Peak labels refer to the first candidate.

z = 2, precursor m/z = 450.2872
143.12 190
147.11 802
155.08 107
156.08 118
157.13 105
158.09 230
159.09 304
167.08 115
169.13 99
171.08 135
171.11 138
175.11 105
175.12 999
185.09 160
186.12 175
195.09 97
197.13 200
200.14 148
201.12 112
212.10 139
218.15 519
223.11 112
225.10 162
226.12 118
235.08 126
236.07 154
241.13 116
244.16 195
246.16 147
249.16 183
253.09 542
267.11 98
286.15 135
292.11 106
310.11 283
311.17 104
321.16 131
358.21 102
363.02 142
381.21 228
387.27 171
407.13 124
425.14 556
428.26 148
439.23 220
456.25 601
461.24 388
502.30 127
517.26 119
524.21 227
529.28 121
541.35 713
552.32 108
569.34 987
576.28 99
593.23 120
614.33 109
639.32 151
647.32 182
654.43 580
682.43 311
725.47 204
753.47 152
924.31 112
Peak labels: y1 (147.11) | y2 (218.15) | b2 (286.15) | b4 (456.25) | b5 (569.34) | b6 (682.43) | y2-H2O (200.14) | y2-NH3 (201.12) | b4-NH3 (439.23) | b5-NH3 (552.32) | a4 (428.26) | a5 (541.35) | a6 (654.43)
First choice: REVAILAK
Certainty: 98%
Could also be: n/a
Modifications: none
Calculated monoisotopic mass: 898.5600 Da
Error: -0.2 ppm
Cleavages seen: 5 of 7
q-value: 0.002
From protein: 5-methyltetrahydropteroyltriglutamate--homocysteine S-methyltransferase (MMYC01_210175, A0A175VRB1)
Location: 362-369
Taxon: Madurella mycetomatis
Neutral mass: 898.560 Da
Cleavage: one end was not made by the enzyme
Residues the ladder does not order: R1-E2, V3-A4

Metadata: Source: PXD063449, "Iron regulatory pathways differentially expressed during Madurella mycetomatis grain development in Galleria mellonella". The specimen is from Madurella mycetomatis. The sample: strain: MM55; material: mycelia; treatment: iron limitation; time: 7 days; medium: iron-deplete yeast nitrogen base with glucose and glutamine, pH 6.5; extract: SDS lysate, FASP tryptic digest. Protease for the digest: trypsin. Measured on Q Exactive (HCD).